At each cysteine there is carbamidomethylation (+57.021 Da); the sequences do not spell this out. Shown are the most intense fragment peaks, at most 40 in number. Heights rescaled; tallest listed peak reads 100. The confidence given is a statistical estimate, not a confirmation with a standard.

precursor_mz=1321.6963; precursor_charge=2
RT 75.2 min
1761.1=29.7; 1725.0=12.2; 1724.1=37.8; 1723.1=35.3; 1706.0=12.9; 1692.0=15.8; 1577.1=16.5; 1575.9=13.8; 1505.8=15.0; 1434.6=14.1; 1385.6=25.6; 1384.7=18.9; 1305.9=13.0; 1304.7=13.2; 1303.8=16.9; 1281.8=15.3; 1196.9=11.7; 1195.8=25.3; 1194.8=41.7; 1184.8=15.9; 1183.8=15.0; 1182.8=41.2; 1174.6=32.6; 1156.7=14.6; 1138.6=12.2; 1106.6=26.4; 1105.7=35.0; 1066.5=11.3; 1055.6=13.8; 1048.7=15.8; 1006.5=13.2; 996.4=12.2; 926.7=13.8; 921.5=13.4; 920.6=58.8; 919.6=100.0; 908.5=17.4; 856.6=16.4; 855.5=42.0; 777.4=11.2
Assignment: LVDVGEAVGIIAAQ(+0.98)SIGEPGTQLTM(+15.99)R
Chance of being right: 75%
Precursor neutral mass: 2641.378 Da
Fragment ions:
919.6: y8
920.6: y8 iso1
1048.7: y9
1105.7: y10
1106.6: y10 iso1
1505.8: y14
1577.1: b17-H2O or y15
1706.0: b18-H2O

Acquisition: Taxon: Cutibacterium granulosum DSM 20700. The protein sample was treated with trypsin for digestion. MS2 spectra: CID, acquired on Orbitrap Fusion Lumos. Expect fragment mass errors of up to 0.5 m/z.